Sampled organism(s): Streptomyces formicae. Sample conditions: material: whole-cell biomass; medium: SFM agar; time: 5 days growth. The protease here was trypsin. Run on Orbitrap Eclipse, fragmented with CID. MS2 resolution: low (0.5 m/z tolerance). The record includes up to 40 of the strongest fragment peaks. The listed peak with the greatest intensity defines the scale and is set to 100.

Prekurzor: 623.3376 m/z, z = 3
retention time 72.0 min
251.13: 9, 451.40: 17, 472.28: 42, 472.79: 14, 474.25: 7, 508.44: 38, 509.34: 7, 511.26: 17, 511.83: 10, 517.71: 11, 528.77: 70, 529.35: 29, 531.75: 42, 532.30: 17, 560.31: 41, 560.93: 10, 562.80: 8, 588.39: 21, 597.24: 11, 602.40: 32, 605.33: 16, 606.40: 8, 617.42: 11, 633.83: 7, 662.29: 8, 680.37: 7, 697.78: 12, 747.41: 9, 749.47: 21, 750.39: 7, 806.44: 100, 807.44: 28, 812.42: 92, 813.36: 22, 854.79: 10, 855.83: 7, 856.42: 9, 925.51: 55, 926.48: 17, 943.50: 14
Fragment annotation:
474.25 y4
602.40 y6 +GA
749.47 y7 +F
806.44 y8 +G
943.50 y9 +H
472.28 y9 2+
528.77 y10 2+ +L
812.42 b5
925.51 b6 +L
531.75 b7 2+ +H
560.31 b8 2+ +G
633.83 b9 2+ +F
662.29 b10 2+ +G
697.78 b11 2+ +A
680.37 b4-NH3
617.42 prec-H2O 3+
750.39 y7 isotope
807.44 y8 isotope
813.36 b5 isotope
926.48 b6 isotope
Match: [TMTpro]-ASYADLHGFGAVSLR
Conf.: very strong
Modified residues: a TMTpro tag on the N-terminus | Monoisotopic mass: 1866.9913 Da | Error: -0.2 ppm | Matched intensity: 70% | Bond coverage: 7 of 14 | Taxon: Streptomyces formicae | Neutral mass: 1866.991 Da